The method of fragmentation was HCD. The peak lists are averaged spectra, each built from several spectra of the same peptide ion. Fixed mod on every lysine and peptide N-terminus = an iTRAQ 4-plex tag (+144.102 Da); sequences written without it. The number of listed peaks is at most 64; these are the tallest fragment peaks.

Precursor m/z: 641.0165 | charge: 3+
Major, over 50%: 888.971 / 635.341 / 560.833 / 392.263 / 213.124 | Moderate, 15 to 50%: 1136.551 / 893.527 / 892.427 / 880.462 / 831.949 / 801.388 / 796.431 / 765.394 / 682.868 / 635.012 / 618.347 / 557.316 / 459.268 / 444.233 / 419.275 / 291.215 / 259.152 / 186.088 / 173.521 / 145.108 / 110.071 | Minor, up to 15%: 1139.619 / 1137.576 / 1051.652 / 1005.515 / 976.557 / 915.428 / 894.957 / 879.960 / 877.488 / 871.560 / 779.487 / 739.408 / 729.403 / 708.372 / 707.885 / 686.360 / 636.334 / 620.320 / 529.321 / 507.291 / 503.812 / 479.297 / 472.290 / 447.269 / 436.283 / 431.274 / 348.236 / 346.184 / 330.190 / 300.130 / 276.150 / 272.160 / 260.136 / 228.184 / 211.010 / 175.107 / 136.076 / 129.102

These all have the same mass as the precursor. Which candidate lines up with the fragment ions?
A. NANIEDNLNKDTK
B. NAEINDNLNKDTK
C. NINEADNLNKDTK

It's A: NANIEDNLNKDTK.

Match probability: 99%
Assigned peaks:
392.263  y2
635.341  prec-NH3^3
560.833  y7^2
291.215  y1
145.108  intact tag
801.388  b6
765.394  b11^2
444.233  b3
831.949  y12^2
259.152  b1
796.431  y11^2
557.316  b4
682.868  y9^2
635.012  prec-H2O^3
618.347  y8^2
893.527  y5
186.088  int. AN
739.408  y10^2
779.487  y4
507.291  y3
529.321  a4
503.812  y6^2
330.190  b2
447.269  y5^2
915.428  b7
686.360  b5
707.885  b10^2